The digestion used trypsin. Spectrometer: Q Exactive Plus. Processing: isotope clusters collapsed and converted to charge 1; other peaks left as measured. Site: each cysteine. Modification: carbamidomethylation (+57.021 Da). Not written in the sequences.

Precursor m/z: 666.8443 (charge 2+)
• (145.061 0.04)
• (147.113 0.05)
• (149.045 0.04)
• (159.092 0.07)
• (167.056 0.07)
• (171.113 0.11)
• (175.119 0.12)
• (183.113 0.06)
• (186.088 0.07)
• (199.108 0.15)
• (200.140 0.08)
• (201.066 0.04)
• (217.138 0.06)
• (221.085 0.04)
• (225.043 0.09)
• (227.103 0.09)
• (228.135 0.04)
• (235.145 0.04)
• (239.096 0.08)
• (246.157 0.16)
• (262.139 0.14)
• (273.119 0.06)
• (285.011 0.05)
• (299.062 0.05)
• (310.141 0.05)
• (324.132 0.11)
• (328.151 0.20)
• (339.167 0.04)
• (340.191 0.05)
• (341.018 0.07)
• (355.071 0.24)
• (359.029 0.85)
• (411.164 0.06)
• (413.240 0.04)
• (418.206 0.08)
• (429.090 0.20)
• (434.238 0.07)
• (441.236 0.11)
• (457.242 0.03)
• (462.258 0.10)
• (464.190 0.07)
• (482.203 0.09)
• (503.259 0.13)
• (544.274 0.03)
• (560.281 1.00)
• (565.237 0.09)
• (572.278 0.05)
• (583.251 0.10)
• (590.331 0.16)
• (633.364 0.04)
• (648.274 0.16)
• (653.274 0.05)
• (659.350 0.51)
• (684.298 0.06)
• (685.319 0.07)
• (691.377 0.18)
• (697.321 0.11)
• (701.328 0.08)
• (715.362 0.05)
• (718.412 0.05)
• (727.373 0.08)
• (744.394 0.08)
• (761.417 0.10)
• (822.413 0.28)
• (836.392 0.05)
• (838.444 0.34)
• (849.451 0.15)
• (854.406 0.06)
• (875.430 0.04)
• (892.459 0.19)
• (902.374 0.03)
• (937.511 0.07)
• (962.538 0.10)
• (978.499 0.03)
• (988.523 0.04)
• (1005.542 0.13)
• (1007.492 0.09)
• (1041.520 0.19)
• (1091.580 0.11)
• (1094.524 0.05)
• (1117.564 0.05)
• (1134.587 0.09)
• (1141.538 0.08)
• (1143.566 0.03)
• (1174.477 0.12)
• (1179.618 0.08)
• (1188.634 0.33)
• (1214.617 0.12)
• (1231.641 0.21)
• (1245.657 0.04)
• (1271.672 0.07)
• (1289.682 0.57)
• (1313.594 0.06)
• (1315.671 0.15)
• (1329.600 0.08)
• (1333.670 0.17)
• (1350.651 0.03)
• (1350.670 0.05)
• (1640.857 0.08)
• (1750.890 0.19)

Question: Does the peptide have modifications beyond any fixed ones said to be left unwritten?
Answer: Yes, the peptide bears carbamylation on K7.

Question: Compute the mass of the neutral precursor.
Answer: It is 1331.674 Da, since (m/z − 1.00728) × 2 gives that value.

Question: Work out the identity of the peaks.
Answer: [(147.113, "y1"), (262.139, "y2"), (462.258, "y4"), (633.364, "y5"), (761.417, "y6"), (892.459, "y7"), (1005.542, "y8"), (1134.587, "y9"), (1231.641, "y10"), (199.108, "b2"), (328.151, "b3"), (441.236, "b4"), (572.278, "b5"), (744.394, "y6-NH3"), (875.430, "y7-NH3"), (988.523, "y8-NH3"), (1117.564, "y9-NH3"), (1214.617, "y10-NH3"), (310.141, "b3-H2O"), (854.406, "b7-NH3"), (171.113, "a2"), (413.240, "a4")]

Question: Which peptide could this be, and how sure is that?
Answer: TPELMQK(carb)TVDK
Conf.: strong, 90%

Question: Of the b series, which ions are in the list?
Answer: b2, b3, b4 and b5.

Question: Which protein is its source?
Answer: Fumarate reductase flavoprotein subunit (WP5S18C02_04350, A0A6S5K588), residues 469 to 479 (not unique: other genes encoding it, 6).

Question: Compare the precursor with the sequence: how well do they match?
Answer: From the calculated m/z, 666.8450, an error of -1.1 ppm follows.